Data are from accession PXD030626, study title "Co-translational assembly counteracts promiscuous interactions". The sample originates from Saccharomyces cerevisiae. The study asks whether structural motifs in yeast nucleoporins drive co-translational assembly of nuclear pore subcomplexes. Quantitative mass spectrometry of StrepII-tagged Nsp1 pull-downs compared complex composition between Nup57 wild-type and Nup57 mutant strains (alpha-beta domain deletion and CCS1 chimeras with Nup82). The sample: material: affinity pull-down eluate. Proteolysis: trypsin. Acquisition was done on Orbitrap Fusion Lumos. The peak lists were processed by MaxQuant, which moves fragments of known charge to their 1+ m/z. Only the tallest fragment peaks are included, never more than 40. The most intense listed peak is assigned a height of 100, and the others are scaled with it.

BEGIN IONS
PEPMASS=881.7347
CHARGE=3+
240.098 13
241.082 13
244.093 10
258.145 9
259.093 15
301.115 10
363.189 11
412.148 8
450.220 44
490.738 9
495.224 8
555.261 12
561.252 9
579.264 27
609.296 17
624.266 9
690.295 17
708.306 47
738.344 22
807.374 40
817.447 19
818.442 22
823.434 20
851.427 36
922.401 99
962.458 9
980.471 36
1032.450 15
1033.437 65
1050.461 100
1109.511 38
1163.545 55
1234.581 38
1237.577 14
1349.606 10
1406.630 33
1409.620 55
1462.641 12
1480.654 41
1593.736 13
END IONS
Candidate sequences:
- VKEHDEIEEQGDALQDVEESSEK: 0.99
Mods: none; Elemental formula: C108H171N29O48; Monoisotopic mass: 2642.1831 Da; Mass error: -0.3 ppm; Share of listed intensity explained: 93%; Bond coverage: 16 of 22; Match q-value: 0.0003; Taxon: Saccharomyces cerevisiae; Neutral mass: 2642.182 Da; Stretches of unproven order: V1-D5, S21-K23
Fragment ions:
241.082 internal-EE-H2O
244.093 internal-QD
258.145 y2-H2O
259.093 internal-EE
301.115 internal-QGD
363.189 y3
450.220 y4
490.738 b8^2
495.224 internal-HDEI
555.261 b9^2
561.252 y5-H2O
579.264 y5
609.296 b5
690.295 y6-H2O
708.306 y6
738.344 b6
807.374 y7
823.434 a7
851.427 b7
922.401 y8
962.458 b8-H2O
980.471 b8
1032.450 y9-H2O
1033.437 y9-NH3
1050.461 y9
1109.511 b9
1163.545 y10
1234.581 y11
1237.577 b10
1349.606 y12
1406.630 y13
1409.620 b12
1462.641 b13-H2O
1480.654 b13
1593.736 b14